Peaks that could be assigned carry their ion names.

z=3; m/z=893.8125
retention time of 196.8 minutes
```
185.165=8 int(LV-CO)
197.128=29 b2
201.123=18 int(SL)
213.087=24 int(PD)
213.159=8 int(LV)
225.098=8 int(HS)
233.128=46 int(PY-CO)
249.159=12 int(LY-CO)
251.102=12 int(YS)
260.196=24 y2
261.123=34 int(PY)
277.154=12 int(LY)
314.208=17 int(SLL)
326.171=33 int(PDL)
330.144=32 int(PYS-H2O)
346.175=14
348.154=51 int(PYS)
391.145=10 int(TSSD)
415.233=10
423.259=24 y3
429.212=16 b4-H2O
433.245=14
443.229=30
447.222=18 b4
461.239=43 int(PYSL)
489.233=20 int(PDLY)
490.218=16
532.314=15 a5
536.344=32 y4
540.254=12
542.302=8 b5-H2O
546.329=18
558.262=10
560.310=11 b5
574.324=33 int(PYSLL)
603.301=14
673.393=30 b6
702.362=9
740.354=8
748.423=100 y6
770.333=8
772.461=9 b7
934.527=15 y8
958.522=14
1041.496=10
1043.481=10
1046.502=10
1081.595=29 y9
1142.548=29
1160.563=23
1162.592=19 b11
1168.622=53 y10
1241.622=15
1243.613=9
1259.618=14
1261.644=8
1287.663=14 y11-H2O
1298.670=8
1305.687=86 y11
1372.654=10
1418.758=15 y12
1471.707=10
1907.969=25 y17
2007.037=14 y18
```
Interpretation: VPYSLLVTSSDVIHSFSVPDLYIK (0.99)
Calculated mass: 2678.4207 Da; Intensity explained: 75%; Bond coverage: 15 of 23; Precursor neutral mass: 2678.416 Da

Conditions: Sample source (organism): Schistosoma mansoni. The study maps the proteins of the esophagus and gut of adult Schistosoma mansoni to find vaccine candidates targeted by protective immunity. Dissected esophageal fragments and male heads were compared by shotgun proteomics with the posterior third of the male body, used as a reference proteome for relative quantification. For digestion, trypsin was used.